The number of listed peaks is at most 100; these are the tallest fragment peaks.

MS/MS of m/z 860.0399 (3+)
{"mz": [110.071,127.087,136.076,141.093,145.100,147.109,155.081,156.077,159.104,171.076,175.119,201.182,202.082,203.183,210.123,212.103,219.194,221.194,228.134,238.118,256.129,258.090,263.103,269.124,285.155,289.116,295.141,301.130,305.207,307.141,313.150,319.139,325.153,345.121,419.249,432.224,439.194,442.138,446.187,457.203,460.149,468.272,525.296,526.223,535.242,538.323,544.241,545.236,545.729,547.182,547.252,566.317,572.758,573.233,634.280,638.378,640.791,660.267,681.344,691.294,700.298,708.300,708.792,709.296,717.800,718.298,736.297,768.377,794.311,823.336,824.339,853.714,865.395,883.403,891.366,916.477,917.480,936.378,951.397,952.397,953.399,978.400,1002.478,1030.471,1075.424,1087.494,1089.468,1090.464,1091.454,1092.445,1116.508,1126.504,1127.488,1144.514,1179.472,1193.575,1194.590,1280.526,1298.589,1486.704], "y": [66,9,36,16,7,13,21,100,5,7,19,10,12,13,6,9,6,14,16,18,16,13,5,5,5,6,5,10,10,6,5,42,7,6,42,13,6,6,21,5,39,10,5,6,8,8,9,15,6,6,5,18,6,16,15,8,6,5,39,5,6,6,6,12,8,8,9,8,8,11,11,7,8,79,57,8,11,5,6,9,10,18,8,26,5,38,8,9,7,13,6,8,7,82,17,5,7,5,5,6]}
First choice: [iTRAQ8plex]-NFDSDFGGPGTSNSPC[Carbamidomethyl]SDIYH
Probability: 99%
Modified residues: an iTRAQ 8-plex tag on the N-terminus and carbamidomethylation on C16
Calculated monoisotopic mass: 2577.1021 Da
Share of listed intensity explained: 72%
Cleavages seen: 19 of 20
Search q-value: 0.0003
From protein: Carboxypeptidase A2-like (C7M84_015306, A0A423U9K3)
Protein's organism: Penaeus vannamei
Fragment annotation: 156.08: y1, 1144.51: b8, 883.40: b5, 110.07: immonium H, 891.37: y7, 319.14: y2, 419.25: b1, 681.34: b3, 460.15: int PC[Carbamidomethyl]SD, 1087.49: b7, 136.08: immonium Y, 1030.47: b6, 155.08: int GP, 446.19: y7(2+), 566.32: b2, 978.40: y8, 238.12: int PGT-H2O, 1179.47: y10, 573.23: int PC[Carbamidomethyl]SDI, 256.13: int PGT, 634.28: y5, 1092.45: y9, 432.22: y3, 258.09: int PC[Carbamidomethyl], 202.08: int SN, 709.30: y13-NH3(2+), 301.13: y2-H2O, 736.30: int PC[Carbamidomethyl]SDIY, 127.09: int GP-CO, 212.10: int GGP, 718.30: y13(2+) isotope, 768.38: b4, 538.32: a2, 1126.50: b8-H2O, 865.40: b5-H2O, 717.80: y13(2+), 1002.48: a6, 794.31: y6, 1127.49: b8-NH3, 345.12: int SPC[Carbamidomethyl], 708.79: y13-H2O(2+), 1486.70: b12, 547.25: y4, 269.12: int GGPG, 660.27: y12-H2O(2+), 457.20: int PGTSN, 313.15: int GPGT, 1075.42: y9-NH3, 1298.59: b10, 1280.53: y11, 263.10: int FD

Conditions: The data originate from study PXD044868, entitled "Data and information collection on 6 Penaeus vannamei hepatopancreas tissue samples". Sample species: Penaeus vannamei. Conditions of this sample: material: hepatopancreas; treatment: white spot syndrome virus infection; time: 12 h post infection. Digestion was done with trypsin. Instrument = Q Exactive HF.